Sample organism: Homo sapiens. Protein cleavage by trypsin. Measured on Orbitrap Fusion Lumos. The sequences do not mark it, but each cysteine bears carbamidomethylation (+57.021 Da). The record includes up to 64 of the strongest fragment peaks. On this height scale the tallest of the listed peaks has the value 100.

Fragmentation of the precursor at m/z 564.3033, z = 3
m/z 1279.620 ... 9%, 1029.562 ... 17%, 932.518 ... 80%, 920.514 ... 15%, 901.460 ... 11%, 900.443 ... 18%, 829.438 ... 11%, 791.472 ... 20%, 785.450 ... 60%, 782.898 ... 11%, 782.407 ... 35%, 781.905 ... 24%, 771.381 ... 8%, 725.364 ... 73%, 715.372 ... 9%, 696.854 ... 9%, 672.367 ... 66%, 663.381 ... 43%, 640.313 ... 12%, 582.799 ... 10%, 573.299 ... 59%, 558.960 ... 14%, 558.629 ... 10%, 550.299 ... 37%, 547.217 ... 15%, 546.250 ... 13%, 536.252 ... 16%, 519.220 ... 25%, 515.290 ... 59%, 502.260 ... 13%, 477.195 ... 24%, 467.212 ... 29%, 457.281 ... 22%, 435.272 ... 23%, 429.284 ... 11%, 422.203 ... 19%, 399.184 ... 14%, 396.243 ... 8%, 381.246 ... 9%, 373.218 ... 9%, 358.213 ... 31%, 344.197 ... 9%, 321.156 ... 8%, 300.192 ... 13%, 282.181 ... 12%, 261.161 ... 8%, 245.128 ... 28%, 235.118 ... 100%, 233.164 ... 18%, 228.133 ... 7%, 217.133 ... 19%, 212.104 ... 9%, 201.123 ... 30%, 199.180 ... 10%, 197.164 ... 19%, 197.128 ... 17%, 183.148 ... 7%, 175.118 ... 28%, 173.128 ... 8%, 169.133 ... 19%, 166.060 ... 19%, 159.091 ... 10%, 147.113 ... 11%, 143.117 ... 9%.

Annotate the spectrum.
[(725.364, "y12(2+)"), (663.381, "y5"), (550.299, "y4"), (782.407, "y13(2+) 13C"), (175.118, "y1"), (781.905, "y13(2+)"), (435.272, "y3"), (791.472, "y6"), (900.443, "b8"), (920.514, "y7"), (558.960, "p-17(3+) 13C"), (640.313, "y10(2+)"), (282.181, "b3-17"), (582.799, "y9(2+)"), (558.629, "p-17(3+)"), (696.854, "y11(2+)"), (1279.620, "y10"), (771.381, "b7"), (396.243, "y6(2+)")]

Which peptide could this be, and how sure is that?
KIGLDDEEKLDLFR (confidence 99%)
Likely co-fragmented peptide: VPFLVAETPR (2+, m/z 564.82): b2 197.128, b3 344.197, y3 373.218, b4 457.281, y4 502.260, y5 573.299, y6 672.367, y7 785.450, y8 932.518